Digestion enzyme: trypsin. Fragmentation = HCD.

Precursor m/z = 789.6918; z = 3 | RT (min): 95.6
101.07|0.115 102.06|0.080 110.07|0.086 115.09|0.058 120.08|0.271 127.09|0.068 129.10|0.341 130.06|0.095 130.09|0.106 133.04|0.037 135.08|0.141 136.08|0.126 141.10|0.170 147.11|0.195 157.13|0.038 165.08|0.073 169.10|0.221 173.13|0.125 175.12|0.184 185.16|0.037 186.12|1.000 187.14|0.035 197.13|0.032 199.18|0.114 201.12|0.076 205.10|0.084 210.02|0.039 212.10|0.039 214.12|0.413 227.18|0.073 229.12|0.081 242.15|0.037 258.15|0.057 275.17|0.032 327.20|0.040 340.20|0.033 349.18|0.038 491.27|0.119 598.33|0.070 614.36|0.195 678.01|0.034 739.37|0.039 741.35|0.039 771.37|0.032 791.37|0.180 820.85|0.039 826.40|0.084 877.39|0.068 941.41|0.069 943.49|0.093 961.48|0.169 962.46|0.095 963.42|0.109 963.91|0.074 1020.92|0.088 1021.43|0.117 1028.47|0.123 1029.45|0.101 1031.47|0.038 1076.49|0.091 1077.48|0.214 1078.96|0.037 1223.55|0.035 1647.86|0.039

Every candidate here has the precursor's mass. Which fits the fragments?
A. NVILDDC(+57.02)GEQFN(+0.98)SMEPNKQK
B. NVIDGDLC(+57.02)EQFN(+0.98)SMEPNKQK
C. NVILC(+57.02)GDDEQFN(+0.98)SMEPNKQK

Result: B, NVIDGDLC(+57.02)EQFN(+0.98)SMEPNKQK.

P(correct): 0.95
Peaks accounted for:
101.07,Q immonium
102.06,E immonium
120.08,F immonium
129.10,y1-18
130.09,y1-17
133.04,C(cam) immonium
147.11,y1
186.12,a2
201.12,internal ID-28
212.10,internal PN
214.12,b2
229.12,internal ID
258.15,y2-17
275.17,y2
327.20,b3
340.20,internal PNK
614.36,y5
820.85,y13^2
877.39,y14^2
961.48,y8
963.42,y16^2
1020.92,y17^2
1076.49,y9
1077.48,y18^2
1223.55,y10